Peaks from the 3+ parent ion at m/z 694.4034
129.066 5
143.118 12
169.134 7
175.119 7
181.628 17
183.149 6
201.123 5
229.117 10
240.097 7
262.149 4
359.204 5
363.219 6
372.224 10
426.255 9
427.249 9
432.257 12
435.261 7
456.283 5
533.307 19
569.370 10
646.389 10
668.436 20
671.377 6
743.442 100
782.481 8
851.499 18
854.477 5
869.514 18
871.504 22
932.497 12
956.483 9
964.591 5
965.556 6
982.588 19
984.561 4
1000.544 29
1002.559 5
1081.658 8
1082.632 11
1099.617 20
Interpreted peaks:
mz,ion
743.442,y7
1000.544,y9
871.504,y8
1099.617,y10
668.436,b6
982.588,b9
533.307,y5
869.514,b8
851.499,b8-H2O
432.257,y4
646.389,y6
569.370,b5
229.117,int EV
372.224,y7^2
426.255,b8-H2O^2
427.249,y8-H2O^2
1081.658,b10
782.481,b7
175.119,y1
435.261,b8^2
965.556,b9-NH3
363.219,y7-H2O^2
964.591,b9-H2O
854.477,y8-NH3
456.283,b4
201.123,int SI
262.149,y2
Call: KEVVLVNSIVEQPLTGLSR
Certainty: secure, 99%
Mods: none; Molecular formula: C92H161N25O29; Cleavages seen: 14 of 18

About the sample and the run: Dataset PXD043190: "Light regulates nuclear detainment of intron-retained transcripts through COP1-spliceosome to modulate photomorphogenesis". The origin of the sample is Arabidopsis thaliana. Sample conditions: genotype: DCS3 overexpression (HA tag); treatment: immunoprecipitation bait DCS3 (HA tag). Protein digestion was performed with trypsin. Instrument = Orbitrap Fusion; fragmentation = HCD.